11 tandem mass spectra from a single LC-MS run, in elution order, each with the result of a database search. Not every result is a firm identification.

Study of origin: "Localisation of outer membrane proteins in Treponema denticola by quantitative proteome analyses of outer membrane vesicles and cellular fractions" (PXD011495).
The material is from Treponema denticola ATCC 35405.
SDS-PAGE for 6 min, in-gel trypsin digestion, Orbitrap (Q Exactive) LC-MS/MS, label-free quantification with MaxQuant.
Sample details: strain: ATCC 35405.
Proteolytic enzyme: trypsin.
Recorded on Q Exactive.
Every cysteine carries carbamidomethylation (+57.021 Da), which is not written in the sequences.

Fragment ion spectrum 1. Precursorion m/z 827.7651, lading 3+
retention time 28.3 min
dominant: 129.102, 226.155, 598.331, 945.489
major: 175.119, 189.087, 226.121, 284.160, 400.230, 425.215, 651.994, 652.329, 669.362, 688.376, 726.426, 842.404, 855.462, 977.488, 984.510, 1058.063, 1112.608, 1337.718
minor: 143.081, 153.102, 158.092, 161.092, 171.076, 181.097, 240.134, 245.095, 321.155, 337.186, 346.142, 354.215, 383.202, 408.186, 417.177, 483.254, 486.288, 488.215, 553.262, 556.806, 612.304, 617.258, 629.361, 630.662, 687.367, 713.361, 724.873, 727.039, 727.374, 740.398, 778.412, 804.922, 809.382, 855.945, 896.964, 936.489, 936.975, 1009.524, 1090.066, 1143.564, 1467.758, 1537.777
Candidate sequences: {"STIPKPM[Oxidation]TAAEPQKEEKPTPQR with an M+1 precursor": "98%"}
Modifications: oxidation on M7
Explained intensity: 65%
Backbone bonds with an ion: 12 of 21
Organism: Treponema denticola
Ions assigned:
PK internal: 226.155
y5: 598.331
y17-CH4SO++: 945.489
y11: 1337.718
y11++: 669.362
y7: 855.462
y1: 175.119
y8: 984.510
y6: 726.426
y17++: 977.488
b2: 189.087
b3-H2O: 284.160
y9: 1112.608
y19-CH4SO++: 1058.063
y3: 400.230
PM[Oxidation] internal: 245.095
y19+++ isotope: 727.374
PM[Oxidation]TAAE internal: 617.258
b2-H2O: 171.076
PQK internal: 354.215
y19++: 1090.066
y9++: 556.806
y14++: 804.922
a2: 161.092
b12-NH3++: 612.304
y19+++: 727.039
PQKEEK internal: 740.398
y3-NH3: 383.202
PM[Oxidation]T internal: 346.142
PM[Oxidation]TA internal: 417.177
EPQK internal: 483.254
b11: 1143.564
PM[Oxidation]TAA internal: 488.215
y12-H2O++: 724.873
AA internal: 143.081
y1-NH3: 158.092

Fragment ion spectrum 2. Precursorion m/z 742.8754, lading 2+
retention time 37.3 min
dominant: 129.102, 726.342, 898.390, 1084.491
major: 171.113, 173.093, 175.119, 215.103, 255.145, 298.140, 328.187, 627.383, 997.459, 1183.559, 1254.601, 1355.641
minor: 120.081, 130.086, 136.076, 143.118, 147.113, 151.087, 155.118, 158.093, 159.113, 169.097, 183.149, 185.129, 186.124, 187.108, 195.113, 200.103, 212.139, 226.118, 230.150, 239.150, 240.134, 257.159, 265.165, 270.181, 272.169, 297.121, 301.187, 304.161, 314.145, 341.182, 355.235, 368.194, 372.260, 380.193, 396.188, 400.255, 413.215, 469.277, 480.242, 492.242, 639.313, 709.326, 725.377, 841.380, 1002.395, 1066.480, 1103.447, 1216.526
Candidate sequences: {"KTAVSVGDSFSTER with an M+1 precursor": "99%"}
Modifications: none
Explained intensity: 53%
Backbone bonds with an ion: 11 of 13
Organism: Treponema denticola
Ions assigned:
y10: 1084.491
y6: 726.342
y8: 898.390
y1: 175.119
y12: 1254.601
y9: 997.459
y13: 1355.641
AV internal: 171.113
y11: 1183.559
TA internal: 173.093
AV-CO internal: 143.118
a4: 372.260
b2: 230.150
y1-NH3: 158.093
b2-H2O: 212.139
y10-H2O: 1066.480
y2: 304.161
VS internal: 187.108
b4: 400.255
immonium F: 120.081
VS-H2O internal: 169.097
y4: 492.242
y5: 639.313
b3: 301.187
b5-H2O: 469.277
VS-CO internal: 159.113

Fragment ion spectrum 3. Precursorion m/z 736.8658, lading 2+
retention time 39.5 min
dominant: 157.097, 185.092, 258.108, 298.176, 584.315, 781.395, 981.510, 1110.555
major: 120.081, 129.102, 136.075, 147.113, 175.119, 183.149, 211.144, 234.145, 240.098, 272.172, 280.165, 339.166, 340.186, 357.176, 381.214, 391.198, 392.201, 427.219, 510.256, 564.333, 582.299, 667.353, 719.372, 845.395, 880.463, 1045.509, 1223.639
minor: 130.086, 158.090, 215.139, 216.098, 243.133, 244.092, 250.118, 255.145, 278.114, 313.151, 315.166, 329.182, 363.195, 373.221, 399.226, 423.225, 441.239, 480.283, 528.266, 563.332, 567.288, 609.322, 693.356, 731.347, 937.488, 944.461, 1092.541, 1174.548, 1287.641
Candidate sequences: {"SPLETVNM[Oxidation]PNTPR with an M+1 precursor": "99%"}
Modifications: oxidation on M8
Explained intensity: 61%
Backbone bonds with an ion: 10 of 12
Organism: Treponema denticola
Ions assigned:
a2: 157.097
b2: 185.092
y9-CH4SO: 981.510
y5: 584.315
y7-CH4SO: 781.395
y10-CH4SO: 1110.555
b3: 298.176
y6-H2O++: 357.176
y8-CH4SO: 880.463
b3-H2O: 280.165
y2: 272.172
y11-CH4SO: 1223.639
y7: 845.395
PLE internal: 340.186
y1: 175.119
b4: 427.219
y9: 1045.509
y6-CH4SO: 667.353
b5-H2O: 510.256
y10: 1174.548
PNT internal: 313.151
y8: 944.461
y5-NH3: 567.288
TVN internal: 315.166
y2-NH3: 255.145
y6: 731.347
b5: 528.266
y3: 373.221
b6-H2O: 609.322
y11: 1287.641
a4: 399.226
y1-NH3: 158.090

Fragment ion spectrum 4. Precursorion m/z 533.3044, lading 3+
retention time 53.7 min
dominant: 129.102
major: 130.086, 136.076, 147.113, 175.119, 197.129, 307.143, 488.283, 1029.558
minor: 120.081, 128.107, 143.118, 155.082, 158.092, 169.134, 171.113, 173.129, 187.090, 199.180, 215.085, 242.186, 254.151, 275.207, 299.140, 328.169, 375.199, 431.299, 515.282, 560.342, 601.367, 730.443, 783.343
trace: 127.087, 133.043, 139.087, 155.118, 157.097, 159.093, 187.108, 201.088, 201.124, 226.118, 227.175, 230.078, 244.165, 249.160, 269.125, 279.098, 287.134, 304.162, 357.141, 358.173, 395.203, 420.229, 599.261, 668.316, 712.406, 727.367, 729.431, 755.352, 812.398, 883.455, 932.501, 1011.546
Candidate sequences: {"[Delta:H(2)C(2)]-LGMLKPSDGLEGVKK": "85%"}
Modifications: an acetaldehyde adduct on the N-terminus
Precursor error: +0.3 ppm
Explained intensity: 44%
Backbone bonds with an ion: 9 of 14
Organism: Treponema denticola
Ions assigned:
y1-H2O: 129.102
b2: 197.129
y1: 147.113
y1-NH3: 130.086
y10: 1029.558
b3: 328.169
a2: 169.134
y2: 275.207
y4: 431.299
y5: 560.342
y7: 730.443
y10++: 515.282
y9: 932.501
PSDG internal: 357.141
y10-H2O: 1011.546

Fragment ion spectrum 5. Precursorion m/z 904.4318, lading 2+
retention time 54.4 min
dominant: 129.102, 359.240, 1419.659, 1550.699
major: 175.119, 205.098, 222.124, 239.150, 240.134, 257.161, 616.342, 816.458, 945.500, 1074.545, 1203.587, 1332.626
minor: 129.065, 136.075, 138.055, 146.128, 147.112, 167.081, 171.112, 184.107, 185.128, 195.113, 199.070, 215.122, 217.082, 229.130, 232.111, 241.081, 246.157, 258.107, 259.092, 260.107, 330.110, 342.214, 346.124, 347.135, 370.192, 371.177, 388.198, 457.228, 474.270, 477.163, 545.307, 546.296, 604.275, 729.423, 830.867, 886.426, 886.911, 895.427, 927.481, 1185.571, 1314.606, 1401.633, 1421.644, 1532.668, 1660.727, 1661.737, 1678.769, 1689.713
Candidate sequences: {"KQMSEEEESLAADLAR with an M+1 precursor": "99%"}
Modifications: none
Explained intensity: 73%
Backbone bonds with an ion: 15 of 15
Organism: Treponema denticola
Ions assigned:
y3: 359.240
y14: 1550.699
y13: 1419.659
y1: 175.119
b2-NH3: 240.134
y8: 816.458
y11: 1203.587
b2-H2O: 239.150
y9: 945.500
y10: 1074.545
y6: 616.342
y12: 1332.626
b2: 257.161
b3: 388.198
y15-NH3: 1661.737
y7: 729.423
y5: 545.307
y15: 1678.769
y4: 474.270
b3-H2O: 370.192
y2: 246.157
QM internal: 260.107
QM-CO internal: 232.111
EE internal: 259.092
SE internal: 217.082
b3-NH3: 371.177
precursor-NH3++: 895.427
SEE internal: 346.124
SE-H2O internal: 199.070
y11-H2O: 1185.571
y2-NH3: 229.130
y3-NH3: 342.214
y12-H2O: 1314.606
y9-H2O: 927.481
EE-H2O internal: 241.081
AAD internal: 258.107
LA internal: 185.128
b4-H2O: 457.228
b5: 604.275
MSEE internal: 477.163

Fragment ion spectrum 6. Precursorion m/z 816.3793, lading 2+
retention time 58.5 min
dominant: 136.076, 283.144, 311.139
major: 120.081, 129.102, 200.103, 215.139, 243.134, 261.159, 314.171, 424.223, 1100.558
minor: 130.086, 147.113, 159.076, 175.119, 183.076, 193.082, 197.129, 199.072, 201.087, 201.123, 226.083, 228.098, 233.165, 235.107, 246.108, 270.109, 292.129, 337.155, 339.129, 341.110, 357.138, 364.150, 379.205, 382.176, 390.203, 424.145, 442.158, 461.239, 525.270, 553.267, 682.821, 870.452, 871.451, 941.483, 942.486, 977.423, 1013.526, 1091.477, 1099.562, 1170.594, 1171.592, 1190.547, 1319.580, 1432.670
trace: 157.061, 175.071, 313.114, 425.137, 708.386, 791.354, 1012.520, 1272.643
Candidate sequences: {"ENDTASAAYQSIGFR with an M+2 precursor": "90%"}
Modifications: none
Explained intensity: 28%
Backbone bonds with an ion: 7 of 14
Organism: Treponema denticola
Ions assigned:
immonium Y: 136.076
immonium F: 120.081
y10 isotope: 1100.558
y1: 175.119
y3: 379.205
y9 isotope: 1013.526
y7 isotope: 871.451
y8 isotope: 942.486
b2-H2O: 226.083
y11 isotope: 1171.592
y10: 1099.562
b4-H2O: 442.158
y8: 941.483
b3-H2O: 341.110
y7: 870.452
y11: 1170.594
y9: 1012.520

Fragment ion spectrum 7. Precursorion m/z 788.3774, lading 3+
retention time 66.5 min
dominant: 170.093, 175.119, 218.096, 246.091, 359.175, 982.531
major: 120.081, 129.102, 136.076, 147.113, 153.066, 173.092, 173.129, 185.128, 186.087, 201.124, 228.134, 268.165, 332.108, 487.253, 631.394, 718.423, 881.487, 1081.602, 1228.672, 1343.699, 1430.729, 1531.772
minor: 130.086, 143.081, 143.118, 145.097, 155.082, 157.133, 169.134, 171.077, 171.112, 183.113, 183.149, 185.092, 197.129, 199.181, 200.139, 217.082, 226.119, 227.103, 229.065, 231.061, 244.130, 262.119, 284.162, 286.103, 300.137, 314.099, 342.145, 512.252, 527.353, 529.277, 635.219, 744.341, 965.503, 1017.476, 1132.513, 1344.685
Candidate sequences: {"NMIAATN[Deamidated]DTSDFVTYSSQLKR": "85%"}
Modifications: deamidation on N7
Precursor error: -0.3 ppm
Explained intensity: 66%
Backbone bonds with an ion: 12 of 20
Organism: Treponema denticola
Ions assigned:
a2: 218.096
y8: 982.531
b2: 246.091
y1: 175.119
b3: 359.175
immonium F: 120.081
y9: 1081.602
y7: 881.487
immonium Y: 136.076
y6: 718.423
y10: 1228.672
IA internal: 185.128
y11: 1343.699
y12: 1430.729
VT internal: 201.124
VT-CO internal: 173.129
TN[Deamidated]D internal: 332.108
AT internal: 173.092
y13: 1531.772
y5: 631.394
b3-NH3: 342.145
AT-CO internal: 145.097
AA internal: 143.081
IA-CO internal: 157.133
VT-H2O internal: 183.113
b2-NH3: 229.065
TN[Deamidated]D-H2O internal: 314.099
y3-NH3++: 200.139
TN[Deamidated] internal: 217.082
N[Deamidated]D internal: 231.061
y8-NH3: 965.503
AAT-H2O internal: 226.119
AAT internal: 244.130
AT-H2O internal: 155.082

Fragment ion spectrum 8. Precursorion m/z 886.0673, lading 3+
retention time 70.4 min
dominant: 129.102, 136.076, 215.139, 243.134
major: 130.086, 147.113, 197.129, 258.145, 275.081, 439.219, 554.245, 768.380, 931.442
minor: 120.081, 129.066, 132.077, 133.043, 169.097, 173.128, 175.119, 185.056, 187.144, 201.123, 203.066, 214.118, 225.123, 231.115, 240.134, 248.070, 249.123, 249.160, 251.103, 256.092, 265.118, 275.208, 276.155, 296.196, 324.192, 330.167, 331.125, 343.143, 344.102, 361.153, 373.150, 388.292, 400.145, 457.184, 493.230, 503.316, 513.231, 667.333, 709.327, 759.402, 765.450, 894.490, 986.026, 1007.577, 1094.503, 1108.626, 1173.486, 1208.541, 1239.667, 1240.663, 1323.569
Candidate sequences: {"ELVN[Deamidated]CSLLCDKDNYYTIDYEK": "55%", "ELVNCSLLCDKDNYYTIDYEK with an M+1 precursor": "35%"}
Organism: Treponema denticola
Ions assigned (top candidate):
a2: 215.139
b2: 243.134
immonium Y: 136.076
y1-H2O: 129.102
y3: 439.219
y4: 554.245
y1: 147.113
y6: 768.380
y2-H2O: 258.145
y7: 931.442
y1-NH3: 130.086
b2-H2O: 225.123
y5: 667.333
y2: 276.155
SL internal: 201.123
immonium C(cam): 133.043
CSL internal: 361.153
b3-H2O: 324.192
TID internal: 330.167
y10: 1323.569
CSL-H2O internal: 343.143
YT internal: 265.118
y9: 1208.541
y8: 1094.503
SL-CO internal: 173.128
YTID internal: 493.230
CS internal: 248.070

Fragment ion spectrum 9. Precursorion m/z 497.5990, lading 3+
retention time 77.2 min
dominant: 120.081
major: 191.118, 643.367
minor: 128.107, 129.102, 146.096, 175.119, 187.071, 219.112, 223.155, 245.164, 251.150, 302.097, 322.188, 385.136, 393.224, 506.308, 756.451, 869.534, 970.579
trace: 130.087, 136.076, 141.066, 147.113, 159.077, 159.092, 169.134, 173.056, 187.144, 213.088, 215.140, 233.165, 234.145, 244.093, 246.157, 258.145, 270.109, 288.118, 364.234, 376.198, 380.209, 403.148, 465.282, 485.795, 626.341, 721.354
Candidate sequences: {"FADGETLLHIFAR with an M+1 precursor": "99%"}
Modifications: none
Explained intensity: 82%
Backbone bonds with an ion: 9 of 12
Organism: Treponema denticola
Ions assigned:
immonium F: 120.081
y5: 643.367
a2: 191.118
y6: 756.451
y4: 506.308
y1: 175.119
y3: 393.224
LH internal: 251.150
y8: 970.579
y7: 869.534
AD internal: 187.071
y5++: 322.188
DGE internal: 302.097
b2: 219.112
LH-CO internal: 223.155
GET internal: 288.118
LLH internal: 364.234
TL-CO internal: 187.144
DG internal: 173.056
GET-H2O internal: 270.109
y2: 246.157
TL internal: 215.140
ADG internal: 244.093
AD-CO internal: 159.077
TLLH internal: 465.282
y3-NH3: 376.198
y8++: 485.795
DGET internal: 403.148
y5-NH3: 626.341

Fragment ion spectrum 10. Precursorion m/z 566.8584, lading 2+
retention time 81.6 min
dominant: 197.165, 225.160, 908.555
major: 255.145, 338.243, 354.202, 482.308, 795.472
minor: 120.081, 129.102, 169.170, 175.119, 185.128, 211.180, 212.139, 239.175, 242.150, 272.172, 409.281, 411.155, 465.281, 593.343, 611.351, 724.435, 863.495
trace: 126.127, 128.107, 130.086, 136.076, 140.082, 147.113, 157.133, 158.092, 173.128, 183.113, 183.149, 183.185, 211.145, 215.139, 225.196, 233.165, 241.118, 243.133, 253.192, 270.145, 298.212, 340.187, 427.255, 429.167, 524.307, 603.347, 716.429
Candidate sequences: {"[Delta:H(2)C(2)]-VVLAIEPLPR": "85%"}
Modifications: an acetaldehyde adduct on the N-terminus
Precursor error: +0.6 ppm
Explained intensity: 75%
Backbone bonds with an ion: 7 of 9
Organism: Treponema denticola
Ions assigned:
a2: 197.165
y8: 908.555
b2: 225.160
y4: 482.308
y2-NH3: 255.145
y7: 795.472
b3: 338.243
y6: 724.435
y2: 272.172
y1: 175.119
y5: 611.351
b4: 409.281
LA internal: 185.128
y4-NH3: 465.281
y5-H2O: 593.343
PL-CO internal: 183.149
LA-CO internal: 157.133
IE internal: 243.133
PL internal: 211.145
IE-CO internal: 215.139
LAIE internal: 427.255
IEP internal: 340.187
LAI internal: 298.212
y1-NH3: 158.092

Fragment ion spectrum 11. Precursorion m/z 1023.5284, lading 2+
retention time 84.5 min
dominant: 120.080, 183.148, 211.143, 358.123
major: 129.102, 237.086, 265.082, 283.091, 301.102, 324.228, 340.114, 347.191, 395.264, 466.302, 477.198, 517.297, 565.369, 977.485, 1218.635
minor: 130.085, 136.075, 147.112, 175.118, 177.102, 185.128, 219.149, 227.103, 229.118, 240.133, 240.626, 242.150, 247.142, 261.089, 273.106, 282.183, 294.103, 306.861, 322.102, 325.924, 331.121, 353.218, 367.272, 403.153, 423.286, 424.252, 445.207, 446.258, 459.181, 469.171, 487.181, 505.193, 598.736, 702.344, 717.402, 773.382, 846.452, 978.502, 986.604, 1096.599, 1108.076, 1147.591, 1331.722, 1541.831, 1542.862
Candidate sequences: {"[Acetyl]-EEGFPLIAAVMESIAVAEK": "80%"}
Ions assigned:
b3: 358.123
immonium F: 120.080
PL internal: 211.143
PL-CO internal: 183.148
b2-H2O: 283.091
b3-H2O: 340.114
PLI internal: 324.228
y12: 1218.635
b2: 301.102
y1-H2O: 129.102
y3: 347.191
a4: 477.198
PLIAAV internal: 565.369
y5: 517.297
PLIAA internal: 466.302
PLIA internal: 395.264
y9: 977.485
y15: 1541.831
y11: 1147.591
b4: 505.193
AAV internal: 242.150
y1: 147.112
y8: 846.452
y4: 446.258
y13: 1331.722
b4-H2O: 487.181
y7: 717.402
ME internal: 261.089
y1-NH3: 130.085
a2: 273.106
IA internal: 185.128